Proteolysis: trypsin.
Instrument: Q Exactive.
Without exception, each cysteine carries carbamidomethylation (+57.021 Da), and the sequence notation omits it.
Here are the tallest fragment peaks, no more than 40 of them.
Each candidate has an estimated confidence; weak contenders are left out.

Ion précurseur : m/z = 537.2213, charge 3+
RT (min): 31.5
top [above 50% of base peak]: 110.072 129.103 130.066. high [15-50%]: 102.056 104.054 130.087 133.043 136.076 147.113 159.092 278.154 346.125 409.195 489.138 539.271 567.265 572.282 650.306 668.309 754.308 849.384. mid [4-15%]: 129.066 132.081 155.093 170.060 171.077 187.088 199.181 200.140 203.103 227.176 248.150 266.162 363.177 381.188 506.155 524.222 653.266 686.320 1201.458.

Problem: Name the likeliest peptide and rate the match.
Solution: HKDWECTEDMMK, near certain

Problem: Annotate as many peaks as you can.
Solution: y1 147.113 | y2 278.154 | y3 409.195 | y4 524.222 | y5 653.266 | y6 754.308 | b2 266.162 | b3 381.188 | b4 567.265 | b9 1201.458 | y1-H2O 129.103 | y1-NH3 130.087 | b2-H2O 248.150 | b3-H2O 363.177 | a4 539.271 | int TED 346.125 | int CTED 506.155 | immonium E 102.056 | immonium M 104.054 | immonium H 110.072 | immonium C(cam) 133.043 | immonium W 159.092

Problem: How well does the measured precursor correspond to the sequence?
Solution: From the calculated m/z, 537.2196, an error of +3.1 ppm follows.

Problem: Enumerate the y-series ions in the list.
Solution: y1, y2, y3, y4, y5 and y6.